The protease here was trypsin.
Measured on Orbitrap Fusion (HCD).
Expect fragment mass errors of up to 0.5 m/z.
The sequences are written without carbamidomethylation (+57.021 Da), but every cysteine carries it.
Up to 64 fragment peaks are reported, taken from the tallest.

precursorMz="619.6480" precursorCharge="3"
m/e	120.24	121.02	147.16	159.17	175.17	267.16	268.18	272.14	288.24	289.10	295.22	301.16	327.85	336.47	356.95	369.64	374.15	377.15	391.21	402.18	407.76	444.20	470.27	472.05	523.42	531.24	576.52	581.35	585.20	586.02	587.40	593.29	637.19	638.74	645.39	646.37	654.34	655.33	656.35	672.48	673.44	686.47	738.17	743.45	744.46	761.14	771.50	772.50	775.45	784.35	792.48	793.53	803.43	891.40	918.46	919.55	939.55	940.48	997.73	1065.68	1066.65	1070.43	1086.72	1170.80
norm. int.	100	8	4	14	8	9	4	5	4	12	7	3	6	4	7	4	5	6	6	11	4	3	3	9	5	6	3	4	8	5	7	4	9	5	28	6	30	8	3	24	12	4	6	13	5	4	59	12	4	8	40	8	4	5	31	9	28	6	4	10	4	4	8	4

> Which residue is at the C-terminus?
R = arginine.

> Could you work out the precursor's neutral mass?
Evaluating 3 × (m/z − 1.00728) gives 1855.922 Da.

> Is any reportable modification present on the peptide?
The answer is no.

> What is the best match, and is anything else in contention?
1. RAEDLSVFFFNEINR, almost certain

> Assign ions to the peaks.
120.24 (imm F); 175.17 (y1); 289.10 (y2); 402.18 (y3); 470.27 (y7++); 472.05 (b4); 531.24 (y4); 593.29 (y9++); 637.19 (y10++); 645.39 (y5); 646.37 (y5 M+1); 654.34 (b6-H2O); 672.48 (b6); 673.44 (b6 M+1); 771.50 (b7); 772.50 (b7 M+1); 775.45 (y6-NH3); 792.48 (y6); 793.53 (y6 M+1); 918.46 (b8); 919.55 (b8 M+1); 939.55 (y7); 940.48 (y7 M+1); 1065.68 (b9); 1066.65 (b9 M+1); 1086.72 (y8)

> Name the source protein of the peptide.
MoxR family ATPase (KEC54_23250, A0AAX3WCK6), residues 110 to 124; number of other genes with the same peptide: 2.

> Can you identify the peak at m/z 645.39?
m/z 645.39 is assigned as y5, that is, the last 5 residues (NEINR), charge 1+.

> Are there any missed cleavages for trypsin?
1 found, after R1.